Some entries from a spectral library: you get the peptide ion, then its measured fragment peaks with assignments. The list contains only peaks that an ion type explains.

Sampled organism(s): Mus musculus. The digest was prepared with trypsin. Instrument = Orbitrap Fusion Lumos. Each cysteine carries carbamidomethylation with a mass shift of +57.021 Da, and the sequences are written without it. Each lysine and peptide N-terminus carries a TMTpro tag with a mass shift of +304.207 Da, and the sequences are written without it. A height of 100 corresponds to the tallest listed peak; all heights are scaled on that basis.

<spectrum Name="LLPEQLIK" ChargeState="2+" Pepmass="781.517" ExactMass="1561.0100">
<MZ>101.072 227.104 305.216 355.162 390.305 418.300 451.321 468.246 503.389 531.385 564.406 581.332 677.494 757.487 788.519 805.555 857.546 885.535 934.595 970.626 998.620 1031.651 1111.701 1144.730</MZ>
<relInt>4 8 32 19 32 100 46 14 11 70 22 5 13 10 3 9 4 16 4 3 12 35 4 8</relInt>
<annotation>"immonium Q" "PE internal" "intact tag" "PEQ internal" "a1" "b1" "y1" "LPEQ internal" "a2" "b2" "y2" "PEQLI internal" "y3" "b4" "y4-NH3" "y4" "a5" "b5" "y5" "a6" "b6" "y6" "b7" "y7"</annotation>
</spectrum>
Reliability: 98%

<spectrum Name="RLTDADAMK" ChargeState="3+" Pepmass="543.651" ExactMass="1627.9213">
<MZ>104.054 305.215 395.744 420.237 451.321 488.778 557.371 582.362 653.401 773.453 790.479 839.471 959.518 976.543 1047.568 1150.635</MZ>
<relInt>19 40 56 27 100 66 18 28 43 30 39 14 30 98 13 29</relInt>
<annotation>"immonium M" "intact tag" "b4++" "y5++" "y1" "b6++" "b2-NH3" "y2" "y3" "b4-NH3" "b4" "y5" "b6-NH3" "b6" "b7" "y8-H2O"</annotation>
</spectrum>
Reliability: 99%

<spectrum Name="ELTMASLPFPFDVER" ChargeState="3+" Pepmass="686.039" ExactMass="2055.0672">
<MZ>104.053 120.082 175.120 217.134 245.129 360.158 381.693 403.232 434.262 547.344 630.384 648.390 665.321 745.354 762.381 779.423 850.466 909.463 919.484 937.509 1006.506</MZ>
<relInt>41 16 32 39 13 27 12 30 21 27 32 73 11 9 63 44 23 10 44 18 100</relInt>
<annotation>"immonium M" "immonium F" "y1" "PF-CO internal" "PF internal" "PFD internal" "y6++" "y3" "b1" "b2" "b3-H2O" "b3" "y5" "y6-NH3" "y6" "b4" "b5" "y7" "b6-H2O" "b6" "y8"</annotation>
</spectrum>
Reliability: 90%